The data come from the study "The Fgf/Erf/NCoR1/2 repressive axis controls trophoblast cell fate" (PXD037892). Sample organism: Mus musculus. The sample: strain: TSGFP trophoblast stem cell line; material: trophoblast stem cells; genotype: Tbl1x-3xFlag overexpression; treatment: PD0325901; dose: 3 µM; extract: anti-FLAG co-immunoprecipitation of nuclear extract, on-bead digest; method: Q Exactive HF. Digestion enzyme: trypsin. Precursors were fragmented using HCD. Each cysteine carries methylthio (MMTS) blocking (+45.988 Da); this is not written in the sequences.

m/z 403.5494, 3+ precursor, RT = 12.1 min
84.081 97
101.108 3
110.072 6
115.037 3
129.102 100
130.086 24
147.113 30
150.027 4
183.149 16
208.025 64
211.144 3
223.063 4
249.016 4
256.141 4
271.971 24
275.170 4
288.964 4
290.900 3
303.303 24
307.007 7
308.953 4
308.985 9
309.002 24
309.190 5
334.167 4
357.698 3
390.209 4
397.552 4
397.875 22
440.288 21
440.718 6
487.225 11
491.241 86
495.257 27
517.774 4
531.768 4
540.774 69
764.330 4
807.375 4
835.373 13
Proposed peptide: KVTGGRN[+0.9840]GYGAK (near certain)
Calculated mass: 1207.6309 Da
Precursor error: -3.8 ppm
Backbone bonds with an ion: 6 of 11
Order not shown by the fragments: G4-N7, G8-Y9, G10-A11
Peak assignments: {"y1": 147.113, "y3": 275.170, "y5": 495.257, "y9^2": 440.718, "y10^2": 491.241, "y11^2": 540.774, "b7^2": 357.698, "b11^2": 531.768, "y1-18": 129.102, "y1-17": 130.086, "b2-17": 211.144, "a1": 101.108, "precursor-17^3": 397.875, "imm. K-17": 84.081}